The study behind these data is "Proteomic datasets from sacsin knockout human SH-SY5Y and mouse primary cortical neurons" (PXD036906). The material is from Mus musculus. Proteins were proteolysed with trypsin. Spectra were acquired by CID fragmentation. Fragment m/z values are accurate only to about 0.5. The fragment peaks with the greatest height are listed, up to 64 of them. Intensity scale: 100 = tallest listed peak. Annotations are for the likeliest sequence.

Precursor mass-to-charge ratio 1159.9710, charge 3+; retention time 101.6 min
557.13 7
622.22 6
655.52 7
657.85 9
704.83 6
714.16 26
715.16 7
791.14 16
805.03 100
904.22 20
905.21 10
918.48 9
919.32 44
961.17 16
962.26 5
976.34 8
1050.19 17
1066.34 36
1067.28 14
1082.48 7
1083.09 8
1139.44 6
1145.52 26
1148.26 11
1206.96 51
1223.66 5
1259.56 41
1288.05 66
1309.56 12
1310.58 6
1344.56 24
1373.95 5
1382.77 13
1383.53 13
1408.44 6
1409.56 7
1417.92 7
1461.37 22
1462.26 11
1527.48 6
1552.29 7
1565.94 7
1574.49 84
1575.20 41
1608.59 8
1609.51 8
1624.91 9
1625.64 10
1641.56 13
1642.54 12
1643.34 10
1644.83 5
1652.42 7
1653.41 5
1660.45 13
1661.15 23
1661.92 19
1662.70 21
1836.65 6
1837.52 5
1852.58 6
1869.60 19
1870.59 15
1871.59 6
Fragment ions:
805.03 y(14)^2
1574.49 y(29)^2
1288.05 y(24)^2
1206.96 b(21)^2
919.32 y(16)^2
1259.56 y(23)^2
1066.34 y(9)
714.16 y(5)
1344.56 y(25)^2
1461.37 y(27)^2
904.22 b(6)
1869.60 b(16)
961.17 b(7)
791.14 b(5)
1870.59 b(16) M+1
1067.28 y(9) M+1
1641.56 b(14)
1382.77 b(25)^2
1642.54 b(14) M+1
1309.56 y(11)
905.21 b(6) M+1
657.85 b(11)^2
1608.59 y(14)
976.34 y(17)^2
1609.51 y(14) M+1
557.13 b(3)
715.16 y(5) M+1
1082.48 y(19)^2
1409.56 b(12)-H2O
622.22 b(10)^2
704.83 y(12)^2
1310.58 y(11) M+1
1836.65 y(16)
962.26 b(7) M+1
1837.52 y(16) M+1
Top hit: [+229.1629]-TPESFLGPNAALVDLDSLVSRPGPTPPGSK[+229.1629] (99%)
Modified residues: a TMT 6/10/11-plex tag on the N-terminus and a TMT 6/10/11-plex tag on K30 | Cleavages seen: 14 of 29 | Protein: Epsin-1 (Epn1, Q80VP1) | Protein positions: 469-498 | Organism: Mus musculus | Observed mass: 3476.891 Da